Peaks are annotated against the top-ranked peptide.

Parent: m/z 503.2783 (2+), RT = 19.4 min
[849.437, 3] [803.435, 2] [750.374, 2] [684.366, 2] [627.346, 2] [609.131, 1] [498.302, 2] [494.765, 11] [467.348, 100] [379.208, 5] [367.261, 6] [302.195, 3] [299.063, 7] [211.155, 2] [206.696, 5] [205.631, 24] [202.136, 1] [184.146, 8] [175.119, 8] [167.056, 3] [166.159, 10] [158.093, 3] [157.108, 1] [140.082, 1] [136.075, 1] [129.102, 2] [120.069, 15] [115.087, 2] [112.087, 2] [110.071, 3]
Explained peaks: 175.119: y1 +R; 379.208: y3 +GF; 750.374: y6 +IEE; 849.437: y7 +V; 498.302: b4; 627.346: b5 +E; 684.366: b6 +G; 157.108: y1-H2O; 158.093: y1-NH3; 494.765: precursor-NH3(2+); 112.087: imm R-NH3
Assignment: RVIEEGFR
Reliability: 0.99
Mods: none
Precursor mass error: +1.7 ppm
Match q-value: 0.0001
Residues the ladder does not order: I3-E4

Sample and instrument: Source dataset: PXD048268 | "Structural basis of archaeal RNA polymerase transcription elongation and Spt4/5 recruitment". The biological material was derived from Pyrococcus furiosus. The proteins had been digested by trypsin. Spectra from Q Exactive HF.